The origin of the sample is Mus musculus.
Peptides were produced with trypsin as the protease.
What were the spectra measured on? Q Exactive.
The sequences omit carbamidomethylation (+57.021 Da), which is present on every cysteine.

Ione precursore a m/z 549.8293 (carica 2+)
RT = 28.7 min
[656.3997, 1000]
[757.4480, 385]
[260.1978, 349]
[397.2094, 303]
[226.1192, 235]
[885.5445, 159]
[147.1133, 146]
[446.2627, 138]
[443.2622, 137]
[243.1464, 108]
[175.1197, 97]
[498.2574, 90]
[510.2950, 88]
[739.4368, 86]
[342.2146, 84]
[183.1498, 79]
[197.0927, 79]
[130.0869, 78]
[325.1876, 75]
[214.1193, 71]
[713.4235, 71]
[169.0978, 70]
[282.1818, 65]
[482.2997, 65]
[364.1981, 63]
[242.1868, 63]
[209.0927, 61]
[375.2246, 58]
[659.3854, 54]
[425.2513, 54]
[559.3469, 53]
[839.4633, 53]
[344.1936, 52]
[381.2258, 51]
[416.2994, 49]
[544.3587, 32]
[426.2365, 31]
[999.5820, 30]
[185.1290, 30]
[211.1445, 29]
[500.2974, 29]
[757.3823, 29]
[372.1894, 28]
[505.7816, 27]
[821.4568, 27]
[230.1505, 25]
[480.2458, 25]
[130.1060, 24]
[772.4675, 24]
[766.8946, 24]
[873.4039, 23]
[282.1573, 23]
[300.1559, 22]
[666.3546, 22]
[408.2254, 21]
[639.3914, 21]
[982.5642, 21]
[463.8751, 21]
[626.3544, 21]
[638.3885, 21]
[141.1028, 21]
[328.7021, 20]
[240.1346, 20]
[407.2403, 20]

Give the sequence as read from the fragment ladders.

Charge 2+ and m/z 549.8293 put the neutral mass of the precursor at 1097.644 Da.

y ions, from the C-terminus, starting at water plus a proton (19.018):
y1 147.1133: +128.0955 = K
y2 260.1978: +113.0845 = L/I
y3 375.2246: +115.0268 = D
y4 446.2627: +71.0381 = A
y5 559.3469: +113.0842 = L/I
y6 656.3997: +97.0528 = P
y7 757.4480: +101.0483 = T
y8 885.5445: +128.0965 = K
y9 999.5820: +114.0375 = N
Delta mass, final y ion to intact peptide (MH+): 99.07 = V

b series, read from the N-terminus, beginning at a proton (1.007):
b2 214.1193: +213.1120 = maybe G + R, or N + V; order not shown
b3 342.2146: +128.0953 = K
b4 443.2622: +101.0476 = T
b? 839.4633: +396.2011 = a gap that this step does not resolve
From: last b ion; to: whole peptide (MH+ - H2O); difference: 241.18 = maybe K + L/I; order not shown

The peptide assignment is VNKTPIADLK, for which the calculated mass is 1097.644 Da. These steps cannot tell L from I.

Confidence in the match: 99%
Marked peaks: y1-NH3 = 130.0869; y1 = 147.1133; internal-PI-CO = 183.1498; internal-IA = 185.1290; b2-NH3 = 197.0927; internal-PI = 211.1445; b2 = 214.1193; internal-KT = 230.1505; y2-H2O = 242.1868; internal-NK = 243.1464; y2 = 260.1978; internal-PIA = 282.1818; internal-IAD = 300.1559; b3-NH3 = 325.1876; y6++ = 328.7021; b3 = 342.2146; internal-NKT = 344.1936; y3 = 375.2246; internal-PIAD = 397.2094; b4-H2O = 425.2513; b4-NH3 = 426.2365; b4 = 443.2622; y4 = 446.2627; y9++ = 500.2974; internal-PIADL = 510.2950; y5 = 559.3469; y6-H2O = 638.3885; y6 = 656.3997; y7-H2O = 739.4368; y7 = 757.4480; b8-H2O = 821.4568; b8 = 839.4633; y8 = 885.5445; y9-NH3 = 982.5642; y9 = 999.5820